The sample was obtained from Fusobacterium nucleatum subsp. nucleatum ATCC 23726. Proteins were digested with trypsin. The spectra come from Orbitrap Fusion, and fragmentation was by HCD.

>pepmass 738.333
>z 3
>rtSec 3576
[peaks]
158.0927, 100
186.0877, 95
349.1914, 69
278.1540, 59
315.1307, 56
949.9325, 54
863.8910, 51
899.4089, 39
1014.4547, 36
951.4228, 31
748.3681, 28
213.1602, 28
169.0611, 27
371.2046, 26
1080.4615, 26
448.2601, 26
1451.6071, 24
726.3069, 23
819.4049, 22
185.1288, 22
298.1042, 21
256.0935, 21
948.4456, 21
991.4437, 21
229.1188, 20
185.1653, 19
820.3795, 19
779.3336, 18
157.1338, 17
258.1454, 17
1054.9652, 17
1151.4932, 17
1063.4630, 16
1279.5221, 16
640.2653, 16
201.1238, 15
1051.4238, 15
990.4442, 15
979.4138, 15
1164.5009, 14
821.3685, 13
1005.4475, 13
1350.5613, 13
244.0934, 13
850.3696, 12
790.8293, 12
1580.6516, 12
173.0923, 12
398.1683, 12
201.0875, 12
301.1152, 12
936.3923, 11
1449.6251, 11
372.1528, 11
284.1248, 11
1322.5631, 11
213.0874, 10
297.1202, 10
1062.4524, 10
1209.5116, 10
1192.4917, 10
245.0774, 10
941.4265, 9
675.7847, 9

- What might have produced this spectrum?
  NAETASGERYADEAGNEVAMK
Certainty: confident

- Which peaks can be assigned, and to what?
  158.0927 (a2), 169.0611 (b2-NH3), 173.0923 (internal-TA), 186.0877 (b2), 201.0875 (internal-AE), 201.1238 (internal-EV-CO), 229.1188 (internal-EV), 244.0934 (internal-NE), 245.0774 (internal-DE), 278.1540 (y2), 297.1202 (b3-H2O), 298.1042 (b3-NH3), 301.1152 (internal-GNE), 315.1307 (b3), 349.1914 (y3), 372.1528 (internal-EAGN), 398.1683 (b4-H2O), 448.2601 (y4), 748.3681 (y7), 819.4049 (y8), 820.3795 (y15 2+), 863.8910 (y16 2+), 899.4089 (y17 2+), 941.4265 (y18-NH3 2+), 948.4456 (y9), 949.9325 (y18 2+), 1005.4475 (y19-H2O 2+), 1014.4547 (y19 2+), 1062.4524 (b10-NH3)

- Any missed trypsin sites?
  The missed-cleavage count is 1, with no cut after R9.

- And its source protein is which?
  C-type lysozyme inhibitor domain-containing protein (HMPREF0397_2051, D5RFR6), residues 90 to 110.

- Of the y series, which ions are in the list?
  y2, y3, y4, y7, y8, y9, y15, y16, y17, y18 and y19.

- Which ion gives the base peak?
  The annotation at m/z 158.0927 is a2, which stands for the first 2 residues (NA), charge 1+, minus CO.